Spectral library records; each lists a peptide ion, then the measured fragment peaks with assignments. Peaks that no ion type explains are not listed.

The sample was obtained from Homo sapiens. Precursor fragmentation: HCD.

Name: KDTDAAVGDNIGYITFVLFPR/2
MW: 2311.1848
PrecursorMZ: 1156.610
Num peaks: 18
175.119 19 y1
226.119 9 b2-H2O
228.134 11 internal-NI
244.129 20 b2
261.159 11 internal-LF
272.173 23 y2
345.176 12 b3
460.202 15 b4
532.329 15 y4
602.283 54 b6
701.349 23 b7
873.397 14 b9
1212.668 62 y10
1439.808 40 y12
1554.829 16 y13
1611.863 100 y14
1710.926 64 y15
1781.959 34 y16
Match confidence: 0.90

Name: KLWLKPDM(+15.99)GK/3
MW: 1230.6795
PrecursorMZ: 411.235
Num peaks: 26
129.103 100 y1-H2O
130.087 5 y1-NH3
147.113 6 y1
159.092 14 Imm-W
186.125 2 y2-H2O
204.135 5 y2
224.177 4 b2-H2O
225.160 11 b2-NH3
242.187 11 b2
287.173 26 y3-CH4SO
351.171 18 y3
360.124 5 internal-PDM(+15.99)
402.202 8 y4-CH4SO
413.256 4 internal-LWL
417.149 1 internal-PDM(+15.99)G
466.200 8 y4
499.254 44 y5-CH4SO
513.358 1 a4
524.329 4 b4-NH3
541.353 5 b4
545.239 5 y5-H2O
563.252 45 y5
627.344 6 y6-CH4SO
673.337 1 y6-H2O
691.347 10 y6
740.432 8 y7-CH4SO
Match confidence: 0.99

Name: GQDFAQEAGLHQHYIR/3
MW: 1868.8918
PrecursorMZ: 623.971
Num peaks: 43
120.081 15 Imm-F
129.066 28 internal-AG
169.061 78 b2-NH3
175.119 23 y1
186.088 91 b2
200.103 7 internal-AQ
235.108 13 internal-DF-CO
244.093 6 internal-QD
263.103 13 internal-DF
283.104 6 b3-H2O
284.088 47 b3-NH3
288.203 11 y2
301.114 56 b3
329.148 5 internal-AQE
334.141 10 internal-DFA
420.188 9 a4
427.225 5 y6 2+
431.157 8 b4-NH3
448.185 3 b4
451.268 19 y3
502.198 3 b5-NH3
512.278 12 y8 2+
519.223 6 b5
547.798 15 y9 2+
588.326 32 y4
603.317 12 y10-H2O 2+
612.319 16 y10 2+
618.297 4 precursor-NH3 3+
667.343 11 y11-H2O 2+
667.838 28 y11-NH3 2+
676.352 13 y11 2+
711.866 57 y12 2+
716.384 31 y5
785.400 32 y13 2+
785.902 37 y13 2+ iso1
834.407 7 y14-NH3 2+
834.905 8 y14-NH3 2+ iso1
842.914 81 y14 2+
843.415 100 y14 2+ iso1
853.443 37 y6
1023.544 21 y8
1094.587 17 y9
1223.620 8 y10
Match confidence: 0.99